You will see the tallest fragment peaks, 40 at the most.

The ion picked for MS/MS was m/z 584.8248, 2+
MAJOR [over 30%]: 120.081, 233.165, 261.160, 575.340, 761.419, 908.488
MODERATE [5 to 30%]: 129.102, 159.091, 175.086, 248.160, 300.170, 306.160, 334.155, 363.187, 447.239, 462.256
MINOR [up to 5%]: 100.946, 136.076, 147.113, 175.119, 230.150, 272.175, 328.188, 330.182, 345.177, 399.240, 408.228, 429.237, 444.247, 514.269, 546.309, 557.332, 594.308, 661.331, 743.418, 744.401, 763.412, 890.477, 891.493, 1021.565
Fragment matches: 147.113 = y1 | 248.160 = y2 | 363.187 = y3 | 462.256 = y4 | 575.340 = y5 | 761.419 = y6 | 908.488 = y7 | 1021.565 = y8 | 261.160 = b2 | 408.228 = b3 | 594.308 = b4 | 129.102 = y1-H2O | 230.150 = y2-H2O | 345.177 = y3-H2O | 444.247 = y4-H2O | 557.332 = y5-H2O | 890.477 = y7-H2O | 233.165 = a2 | 272.175 = int WL-CO | 300.170 = int WL | 306.160 = int FW-CO | 328.188 = int LVD | 334.155 = int FW | 399.240 = int WLV | 429.237 = int LVDT | 447.239 = int IFW | 514.269 = int WLVD | 546.309 = int FWLV | 120.081 = imm. F | 159.091 = imm. W
Assignment: FIFWLVDTK (almost certain, 99%)
Mods: none
Chemical formula: C60H85N11O13
Share of listed intensity explained: 95%
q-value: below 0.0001
Source protein: Thioredoxin family protein (Amuc_0852, B2UQF0)
Residues: 98-106
Organism: Akkermansia muciniphila
Residues whose order the peaks leave open: none

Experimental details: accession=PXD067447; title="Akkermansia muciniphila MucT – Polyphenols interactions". The sample was taken from Akkermansia muciniphila ATCC BAA-835. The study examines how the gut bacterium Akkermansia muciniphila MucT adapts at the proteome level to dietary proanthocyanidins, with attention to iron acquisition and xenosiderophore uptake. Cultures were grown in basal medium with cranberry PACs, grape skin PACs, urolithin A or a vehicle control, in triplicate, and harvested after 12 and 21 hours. The sample: strain: MucT (ATCC BAA-835); material: cells; medium: basal medium; treatment: vehicle control; time: 21 h. Protease used: trypsin. MS2 spectra: HCD, acquired on Orbitrap Exploris 480.